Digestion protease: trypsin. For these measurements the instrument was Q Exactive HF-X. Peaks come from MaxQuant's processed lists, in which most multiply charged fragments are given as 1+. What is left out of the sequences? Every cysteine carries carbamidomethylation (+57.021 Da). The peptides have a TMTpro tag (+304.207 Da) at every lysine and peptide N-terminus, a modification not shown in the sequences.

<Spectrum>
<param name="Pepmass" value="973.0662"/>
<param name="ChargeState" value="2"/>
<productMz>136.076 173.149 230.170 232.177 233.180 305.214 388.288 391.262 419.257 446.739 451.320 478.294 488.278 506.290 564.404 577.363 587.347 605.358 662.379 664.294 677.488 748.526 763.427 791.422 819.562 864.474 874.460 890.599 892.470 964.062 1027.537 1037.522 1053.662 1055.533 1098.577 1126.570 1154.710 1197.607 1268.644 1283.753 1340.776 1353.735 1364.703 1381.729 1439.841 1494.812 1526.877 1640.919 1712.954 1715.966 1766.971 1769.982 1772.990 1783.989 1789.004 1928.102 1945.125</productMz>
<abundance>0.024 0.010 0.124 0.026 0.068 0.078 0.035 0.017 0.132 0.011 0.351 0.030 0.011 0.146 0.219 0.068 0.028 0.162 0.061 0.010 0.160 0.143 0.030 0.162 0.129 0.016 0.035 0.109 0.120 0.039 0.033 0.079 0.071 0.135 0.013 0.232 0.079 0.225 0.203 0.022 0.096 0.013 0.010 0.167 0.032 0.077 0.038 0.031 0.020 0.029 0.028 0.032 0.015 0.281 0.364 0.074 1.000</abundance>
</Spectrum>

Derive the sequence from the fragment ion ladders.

The precursor ion at m/z 973.0662 carries charge 2+, so its neutral mass is 1944.118 Da.

The y series is read from the C-terminus and starts from water plus a proton (19.018):
y1 451.320: +432.302 = K(+304.21)
y2 564.404: +113.084 = L/I
y3 677.488: +113.084 = L/I
y4 748.526: +71.038 = A
y5 819.562: +71.036 = A
y6 890.599: +71.037 = A
y7 1053.662: +163.063 = Y
y8 1154.710: +101.048 = T
y9 1283.753: +129.043 = E
y10 1340.776: +57.023 = G
y11 1439.841: +99.065 = V
y12 1526.877: +87.036 = S
Remainder from the last y ion to MH+: 418.25 = N with the terminal +304.21

b ladder from the N-terminus, baseline proton = 1.007:
b1 419.257: +418.250 = N with the terminal +304.21
b2 506.290: +87.033 = S
b3 605.358: +99.068 = V
b4 662.379: +57.021 = G
b5 791.422: +129.043 = E
b6 892.470: +101.048 = T
b7 1055.533: +163.063 = Y
b8 1126.570: +71.037 = A
b9 1197.607: +71.037 = A
b10 1268.644: +71.037 = A
b11 1381.729: +113.085 = L/I
b12 1494.812: +113.083 = L/I
Delta (MH+ - H2O - last b): 432.30 = K(+304.21)

The matched peptide is NSVGETYAAALLK, calculated mass 1944.118 Da. The mass differences alone cannot distinguish L from I.

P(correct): 99%
Labelled peaks: 136.076 is Imm-Y | 305.214 is cleaved tag | 391.262 is a1 | 419.257 is b1 | 451.320 is y1 | 478.294 is a2 | 488.278 is b2-H2O | 506.290 is b2 | 564.404 is y2 | 577.363 is a3 | 587.347 is b3-H2O | 605.358 is b3 | 662.379 is b4 | 677.488 is y3 | 748.526 is y4 | 763.427 is a5 | 791.422 is b5 | 819.562 is y5 | 864.474 is a6 | 874.460 is b6-H2O | 890.599 is y6 | 892.470 is b6 | 964.062 is prec-H2O(2+) | 1027.537 is a7 | 1037.522 is b7-H2O | 1053.662 is y7 | 1055.533 is b7 | 1098.577 is a8 | 1126.570 is b8 | 1154.710 is y8 | 1197.607 is b9 | 1268.644 is b10 | 1283.753 is y9 | 1340.776 is y10 | 1353.735 is a11 | 1364.703 is b11-NH3 | 1381.729 is b11 | 1439.841 is y11 | 1494.812 is b12 | 1526.877 is y12 | 1945.125 is prec